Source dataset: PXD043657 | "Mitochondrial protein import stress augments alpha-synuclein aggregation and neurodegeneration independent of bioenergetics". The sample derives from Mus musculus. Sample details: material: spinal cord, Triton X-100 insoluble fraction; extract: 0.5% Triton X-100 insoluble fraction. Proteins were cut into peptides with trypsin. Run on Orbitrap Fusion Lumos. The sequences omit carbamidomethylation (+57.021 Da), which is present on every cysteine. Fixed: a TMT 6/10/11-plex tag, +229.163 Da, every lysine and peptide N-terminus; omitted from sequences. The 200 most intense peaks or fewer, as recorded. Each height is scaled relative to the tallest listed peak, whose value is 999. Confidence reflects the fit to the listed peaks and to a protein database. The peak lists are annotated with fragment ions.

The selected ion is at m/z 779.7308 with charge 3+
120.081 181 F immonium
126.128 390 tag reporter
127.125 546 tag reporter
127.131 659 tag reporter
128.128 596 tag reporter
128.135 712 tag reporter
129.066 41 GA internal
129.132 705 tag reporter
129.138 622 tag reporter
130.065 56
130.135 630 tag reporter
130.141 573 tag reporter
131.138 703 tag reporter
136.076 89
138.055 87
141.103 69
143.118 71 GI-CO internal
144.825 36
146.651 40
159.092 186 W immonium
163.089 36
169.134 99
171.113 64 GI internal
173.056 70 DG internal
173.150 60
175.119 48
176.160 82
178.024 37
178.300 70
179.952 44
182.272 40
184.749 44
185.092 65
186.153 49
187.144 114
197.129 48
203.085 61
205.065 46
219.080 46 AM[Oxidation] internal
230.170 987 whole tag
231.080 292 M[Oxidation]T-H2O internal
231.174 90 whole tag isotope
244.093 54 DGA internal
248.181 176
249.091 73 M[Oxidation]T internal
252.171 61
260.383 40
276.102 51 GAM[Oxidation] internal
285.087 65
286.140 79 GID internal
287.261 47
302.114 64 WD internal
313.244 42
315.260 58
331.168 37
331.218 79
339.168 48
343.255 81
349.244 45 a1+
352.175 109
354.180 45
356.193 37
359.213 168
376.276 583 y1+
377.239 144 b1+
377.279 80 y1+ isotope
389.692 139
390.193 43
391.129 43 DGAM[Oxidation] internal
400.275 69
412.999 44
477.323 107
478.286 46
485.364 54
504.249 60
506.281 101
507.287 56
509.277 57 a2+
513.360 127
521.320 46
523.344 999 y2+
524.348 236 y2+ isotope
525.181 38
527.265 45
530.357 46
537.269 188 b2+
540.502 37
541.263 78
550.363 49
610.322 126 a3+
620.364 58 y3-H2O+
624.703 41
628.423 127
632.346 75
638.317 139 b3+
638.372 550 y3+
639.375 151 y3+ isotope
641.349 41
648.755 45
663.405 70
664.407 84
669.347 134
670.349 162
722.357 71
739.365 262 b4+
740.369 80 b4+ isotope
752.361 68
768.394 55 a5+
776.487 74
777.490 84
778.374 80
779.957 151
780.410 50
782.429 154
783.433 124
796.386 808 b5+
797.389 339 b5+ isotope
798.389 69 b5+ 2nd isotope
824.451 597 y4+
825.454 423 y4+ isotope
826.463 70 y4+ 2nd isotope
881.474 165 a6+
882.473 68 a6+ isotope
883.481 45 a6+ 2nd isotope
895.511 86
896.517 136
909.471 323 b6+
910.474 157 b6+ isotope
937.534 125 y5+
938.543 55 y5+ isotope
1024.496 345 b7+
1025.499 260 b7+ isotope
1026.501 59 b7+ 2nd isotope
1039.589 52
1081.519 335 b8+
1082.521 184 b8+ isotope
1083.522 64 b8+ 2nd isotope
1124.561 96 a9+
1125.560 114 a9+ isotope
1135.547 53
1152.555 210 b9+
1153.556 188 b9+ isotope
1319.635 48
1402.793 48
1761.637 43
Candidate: FCTTGIDGAM[Oxidation]TIWDFK [0.99]
Mods: oxidation on M10 | Molecular formula: C100[13C]8H163N21[15N]2O30S2 | Mass error: +5.1 ppm | Bonds covered: 14 of 15 | Protein: Actin-related protein 2/3 complex subunit 1A (Arpc1a, Q9R0Q6) | Protein positions: 343-358 | Organism: Mus musculus | Precursor neutral mass: 2336.171 Da | Residues the ladder does not order: M10-T11